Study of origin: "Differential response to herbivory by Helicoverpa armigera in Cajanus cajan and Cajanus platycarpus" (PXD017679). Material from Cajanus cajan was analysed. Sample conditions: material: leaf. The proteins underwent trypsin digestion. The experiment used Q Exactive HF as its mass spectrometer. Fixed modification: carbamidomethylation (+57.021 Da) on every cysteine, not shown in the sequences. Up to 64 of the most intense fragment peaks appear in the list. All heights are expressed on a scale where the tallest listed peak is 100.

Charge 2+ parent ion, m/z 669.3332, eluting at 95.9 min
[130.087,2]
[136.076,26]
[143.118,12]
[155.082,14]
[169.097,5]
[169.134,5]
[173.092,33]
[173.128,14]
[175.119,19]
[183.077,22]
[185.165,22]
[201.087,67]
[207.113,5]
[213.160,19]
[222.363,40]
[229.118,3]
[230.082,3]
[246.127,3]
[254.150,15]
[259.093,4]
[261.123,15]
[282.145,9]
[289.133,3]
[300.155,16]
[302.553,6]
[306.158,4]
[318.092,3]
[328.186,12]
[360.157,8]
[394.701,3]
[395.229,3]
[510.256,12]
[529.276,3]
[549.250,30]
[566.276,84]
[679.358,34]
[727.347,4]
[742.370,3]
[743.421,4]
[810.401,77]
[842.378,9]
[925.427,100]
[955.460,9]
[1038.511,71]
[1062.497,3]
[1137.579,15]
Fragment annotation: {"y1+": 175.119, "y2+": 306.158, "y4+": 566.276, "y5+": 679.358, "y6+": 810.401, "y7+": 925.427, "y8+": 1038.511, "y9+": 1137.579, "b2+": 201.087, "b3+": 300.155, "y2-NH3+": 289.133, "y4-NH3+": 549.250, "b2-H2O+": 183.077, "b3-H2O+": 282.145, "b4-H2O+": 395.229, "b5-H2O+": 510.256, "a2+": 173.092, "int. VL-CO": 185.165, "int. VL": 213.160, "int. LD": 229.118, "int. PY": 261.123, "int. VLD": 328.186, "int. LDM": 360.157, "Imm-Y": 136.076}
Peptide call: EAVLDMLPYMR
Reliability: 99%
Mass error: -0.1 ppm; Bonds covered: 8 of 10; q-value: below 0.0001; Source protein: Rubisco LSMT substrate-binding domain-containing protein (KK1_034196, A0A151RP58); Species: Cajanus cajan; Measured neutral mass: 1336.652 Da